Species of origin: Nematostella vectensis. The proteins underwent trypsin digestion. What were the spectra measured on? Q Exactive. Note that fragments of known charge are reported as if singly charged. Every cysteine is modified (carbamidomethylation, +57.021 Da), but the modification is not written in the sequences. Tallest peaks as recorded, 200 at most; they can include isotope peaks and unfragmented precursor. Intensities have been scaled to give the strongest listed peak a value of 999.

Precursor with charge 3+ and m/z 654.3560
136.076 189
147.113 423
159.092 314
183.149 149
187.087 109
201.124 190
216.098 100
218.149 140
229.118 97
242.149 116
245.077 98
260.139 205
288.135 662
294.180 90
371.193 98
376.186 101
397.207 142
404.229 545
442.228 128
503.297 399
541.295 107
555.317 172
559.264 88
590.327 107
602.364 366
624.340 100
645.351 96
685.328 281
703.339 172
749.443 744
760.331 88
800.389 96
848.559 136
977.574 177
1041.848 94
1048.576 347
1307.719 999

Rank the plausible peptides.
1. TWITNSPIADIFVVWAK	0.99

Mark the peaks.
y1+ 147.113 | imm. W 159.092 | y2-NH3+ 201.124 | internal-TN 216.098 | y2+ 218.149 | internal-DI 229.118 | a2+ 260.139 | b2+ 288.135 | internal-DIF 376.186 | internal-PIAD 397.207 | y3+ 404.229 | y4+ 503.297 | y5+ 602.364 | b6-H2O+ 685.328 | b6+ 703.339 | b7+ 800.389 | y9+ 1048.576

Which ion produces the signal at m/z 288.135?
The peak at m/z 288.135 comes from b2+, that is, the first 2 residues (TW), charge 1+.

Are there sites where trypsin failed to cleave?
No site was missed.

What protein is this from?
glutaryl-CoA dehydrogenase (ETF) (NEMVEDRAFT_v1g159736, A7RKC0), residues 146 to 162.

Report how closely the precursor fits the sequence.
The calculated m/z comes out at 654.3559, for an error of +0.2 ppm.